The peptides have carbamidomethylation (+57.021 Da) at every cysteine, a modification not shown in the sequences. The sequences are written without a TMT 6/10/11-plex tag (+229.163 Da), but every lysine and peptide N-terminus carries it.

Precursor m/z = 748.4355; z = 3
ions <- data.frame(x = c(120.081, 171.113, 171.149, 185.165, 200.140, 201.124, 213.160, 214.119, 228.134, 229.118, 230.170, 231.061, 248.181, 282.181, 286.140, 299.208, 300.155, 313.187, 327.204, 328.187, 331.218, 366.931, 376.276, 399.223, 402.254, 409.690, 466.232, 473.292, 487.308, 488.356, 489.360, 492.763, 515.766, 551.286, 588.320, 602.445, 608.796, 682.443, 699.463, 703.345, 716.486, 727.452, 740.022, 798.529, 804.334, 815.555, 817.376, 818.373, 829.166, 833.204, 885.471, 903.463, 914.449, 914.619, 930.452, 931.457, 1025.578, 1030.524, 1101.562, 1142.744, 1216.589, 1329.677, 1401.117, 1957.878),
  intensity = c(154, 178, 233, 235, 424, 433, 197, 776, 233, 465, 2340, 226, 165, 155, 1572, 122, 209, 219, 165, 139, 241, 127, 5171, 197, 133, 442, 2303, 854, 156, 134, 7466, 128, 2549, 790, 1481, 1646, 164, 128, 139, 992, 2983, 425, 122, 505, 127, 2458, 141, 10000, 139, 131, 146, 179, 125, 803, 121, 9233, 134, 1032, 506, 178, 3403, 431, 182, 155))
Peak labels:
mz,ion
376.276,y1 +K
489.360,y2 +L
602.445,y3 +I
716.486,y4 +N
815.555,y5 +V
914.619,y6 +V
1142.744,y8 +DL
331.218,b1 +T
402.254,b2 +A
473.292,b3 +A
588.320,b4 +D
703.345,b5 +D
818.373,b6 +D
931.457,b7 +L
1030.524,b8 +V
1101.562,b9 +A
1216.589,b10 +D
1329.677,b11 +L
699.463,y4-NH3
798.529,y5-NH3
903.463,a7
171.113,VA internal
185.165,LV-CO internal
200.140,NI-CO internal
201.124,DL-CO internal
213.160,LV internal
214.119,VN internal
228.134,NI internal
229.118,DL internal
231.061,DD internal
286.140,VAD internal
300.155,ADL internal
313.187,VVN internal
327.204,VNI internal
328.187,DLV internal
399.223,DLVA internal
230.170,intact tag
Best candidate: TAADDDLVADLVVNILK - confident
Error: +0.9 ppm
Bond coverage: 16 of 16
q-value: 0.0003
Protein match: Nucleolar pre-ribosomal-associated protein 1 (URB1, O60287)
Protein positions: 349-365
Taxon: Homo sapiens
Observed mass: 2242.285 Da
Residues whose order the peaks leave open: none

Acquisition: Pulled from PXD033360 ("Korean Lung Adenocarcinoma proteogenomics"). Source species: Homo sapiens. Sample conditions: material: lung tissue; clinical group: never-smoker lung adenocarcinoma without EGFR or ALK alteration; extract: tryptic peptides, high-pH reversed-phase fraction, global proteome; fraction: 20. Protease for the digest: trypsin. The instrument in this experiment was Q Exactive; ions were fragmented by HCD.